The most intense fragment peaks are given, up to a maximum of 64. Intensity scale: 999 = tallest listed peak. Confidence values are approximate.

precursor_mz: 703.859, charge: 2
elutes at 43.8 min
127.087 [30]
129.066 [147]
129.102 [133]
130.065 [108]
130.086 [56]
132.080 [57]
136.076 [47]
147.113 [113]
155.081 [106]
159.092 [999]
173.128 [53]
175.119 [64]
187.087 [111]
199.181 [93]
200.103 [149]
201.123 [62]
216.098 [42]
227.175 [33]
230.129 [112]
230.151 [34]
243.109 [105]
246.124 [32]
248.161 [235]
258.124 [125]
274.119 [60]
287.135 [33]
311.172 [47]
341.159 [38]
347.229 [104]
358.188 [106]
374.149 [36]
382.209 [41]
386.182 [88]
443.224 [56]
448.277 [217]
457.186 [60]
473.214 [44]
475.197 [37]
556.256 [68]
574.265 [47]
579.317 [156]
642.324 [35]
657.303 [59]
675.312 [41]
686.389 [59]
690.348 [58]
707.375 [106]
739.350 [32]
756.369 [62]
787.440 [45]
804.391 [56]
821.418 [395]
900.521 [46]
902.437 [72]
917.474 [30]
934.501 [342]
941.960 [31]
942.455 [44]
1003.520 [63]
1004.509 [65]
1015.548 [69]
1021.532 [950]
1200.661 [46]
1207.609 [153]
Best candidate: GAAWSLNQMTVTK
Estimated probability: 99%
Other possibilities: none in contention
Calculated monoisotopic mass: 1405.7024 Da
Bond coverage: 11 of 12
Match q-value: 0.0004
Neutral mass: 1405.703 Da
Residues the ladder does not order: G1-A2
Peak annotations:
- y1+, 147.113
- y2+, 248.161
- y3+, 347.229
- y4+, 448.277
- y5+, 579.317
- y6+, 707.375
- y7+, 821.418
- y8+, 934.501
- y9+, 1021.532
- y10+, 1207.609
- b2+, 129.066
- b3+, 200.103
- b4+, 386.182
- b5+, 473.214
- y1-H2O+, 129.102
- y1-NH3+, 130.086
- y2-H2O+, 230.151
- y6-NH3+, 690.348
- y7-NH3+, 804.391
- y8-NH3+, 917.474
- y9-H2O+, 1003.520
- y9-NH3+, 1004.509
- a4+, 358.188
- internal SL-CO, 173.128
- internal SL, 201.123
- internal AW-CO, 230.129
- internal NQ, 243.109
- internal WS-CO, 246.124
- internal AW, 258.124
- internal WS, 274.119
- internal NQM, 374.149
- internal SLNQ, 443.224
- internal NQMT, 475.197
- imm. W, 159.092
Probably mixed in: LLTSSEDYGKDLTGVQNLR (3+, m/z 703.70): y1+ 175.119, b2+ 227.175, y6+ 686.389, y7+ 787.440, y8+ 900.521, y9+ 1015.548, y11+ 1200.661

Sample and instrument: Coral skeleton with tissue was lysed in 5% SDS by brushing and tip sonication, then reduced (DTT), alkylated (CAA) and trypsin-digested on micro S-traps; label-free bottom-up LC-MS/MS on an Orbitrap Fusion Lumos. Sample details: organism: Dichocoenia stokesii; material: coral nubbin (tissue with skeleton). Digested with trypsin. Instrument | Orbitrap Fusion Lumos.